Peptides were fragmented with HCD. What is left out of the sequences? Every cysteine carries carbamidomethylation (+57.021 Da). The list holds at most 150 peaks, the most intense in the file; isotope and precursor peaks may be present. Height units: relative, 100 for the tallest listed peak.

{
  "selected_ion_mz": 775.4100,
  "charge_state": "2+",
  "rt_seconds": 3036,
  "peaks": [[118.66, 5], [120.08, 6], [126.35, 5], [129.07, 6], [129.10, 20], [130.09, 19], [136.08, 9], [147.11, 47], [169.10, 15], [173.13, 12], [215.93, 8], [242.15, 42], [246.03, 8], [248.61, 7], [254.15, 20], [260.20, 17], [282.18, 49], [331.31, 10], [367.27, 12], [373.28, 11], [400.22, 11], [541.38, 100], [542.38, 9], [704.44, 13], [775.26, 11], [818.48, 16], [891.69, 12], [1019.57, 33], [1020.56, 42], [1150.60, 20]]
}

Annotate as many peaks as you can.
y_1 147.11
y_2 260.20
y_3 373.28
y_5 541.38
y_6 704.44
y_7 818.48
y_10 1150.60
b_4 400.22
y_1-H2O 129.10
y_1-NH3 130.09
b_3-H2O 254.15
int. PA 169.10
int. LQ 242.15
int. PAL 282.18
Y immonium 136.08
y_5 13C 542.38

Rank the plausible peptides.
{"ASLQMNSNYPALLK": "99%"}

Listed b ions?
b4.

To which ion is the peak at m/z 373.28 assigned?
m/z 373.28 corresponds to y_3, i.e. the last 3 residues (LLK), charge 1+.

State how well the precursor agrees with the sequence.
Calculated m/z: 775.4058; error: +5.4 ppm.